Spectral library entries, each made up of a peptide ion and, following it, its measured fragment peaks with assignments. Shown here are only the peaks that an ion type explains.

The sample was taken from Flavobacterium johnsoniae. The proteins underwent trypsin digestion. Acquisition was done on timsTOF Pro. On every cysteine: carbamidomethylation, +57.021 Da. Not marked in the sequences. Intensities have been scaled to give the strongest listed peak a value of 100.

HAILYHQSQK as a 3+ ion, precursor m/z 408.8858
209.101; I=20 <b2>
301.128; I=25 <int. YH>
304.175; I=80 <b3-H2O>
322.186; I=85 <b3>
344.156; I=16 <int. QSQ>
362.200; I=12 <y3>
387.184; I=13 <y6-NH3 2+>
407.277; I=31 <a4>
429.185; I=11 <int. YHQ>
432.231; I=22 <b7 2+>
435.271; I=69 <b4>
466.741; I=11 <b8-H2O 2+>
473.239; I=14 <y4-NH3>
490.258; I=15 <y4>
516.216; I=15 <int. YHQS>
542.270; I=13 <int. LYHQ>
570.341; I=35 <a5>
598.333; I=100 <b5>
627.325; I=71 <y5>
707.396; I=16 <a6>
735.396; I=22 <b6>
790.387; I=33 <y6>
903.457; I=24 <y7>
Match confidence: confident